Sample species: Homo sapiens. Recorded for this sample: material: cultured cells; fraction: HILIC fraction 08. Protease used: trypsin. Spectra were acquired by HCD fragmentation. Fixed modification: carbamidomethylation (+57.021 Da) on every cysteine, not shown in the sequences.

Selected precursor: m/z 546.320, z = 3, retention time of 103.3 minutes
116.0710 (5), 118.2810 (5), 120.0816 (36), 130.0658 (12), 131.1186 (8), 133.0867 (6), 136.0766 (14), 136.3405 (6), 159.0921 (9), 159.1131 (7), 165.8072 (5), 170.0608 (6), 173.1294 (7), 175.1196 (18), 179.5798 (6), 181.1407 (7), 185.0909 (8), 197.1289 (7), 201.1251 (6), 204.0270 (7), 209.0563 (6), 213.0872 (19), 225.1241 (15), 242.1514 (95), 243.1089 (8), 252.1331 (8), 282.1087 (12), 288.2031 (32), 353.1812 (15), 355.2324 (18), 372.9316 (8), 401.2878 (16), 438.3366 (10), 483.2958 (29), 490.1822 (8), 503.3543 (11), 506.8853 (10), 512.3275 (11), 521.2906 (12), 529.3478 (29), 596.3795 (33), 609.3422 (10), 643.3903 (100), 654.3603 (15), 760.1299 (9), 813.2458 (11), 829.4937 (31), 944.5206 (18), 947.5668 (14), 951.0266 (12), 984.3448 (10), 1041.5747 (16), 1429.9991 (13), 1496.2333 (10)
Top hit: LQIQLPDSVNQLLR
Confidence in the match: 99%
Close rivals: none
Modifications: none
Matched intensity: 58%
Bond coverage: 11 of 13
From protein: Transmembrane protein 214 (TMEM214, Q6NUQ4)
Taxon: Homo sapiens
Precursor neutral mass: 1635.938 Da
What each peak is: y5 643.3903, b2 242.1514, b5 596.3795, y2 288.2031, y7 829.4937, b4 483.2958, y4 529.3478, internal-PD 213.0872, y1 175.1196, b3 355.2324, y8 944.5206, y3 401.2878, y9 1041.5747, b2-NH3 225.1241, y9++ 521.2906, internal-PD-CO 185.0909, internal-NQ 243.1089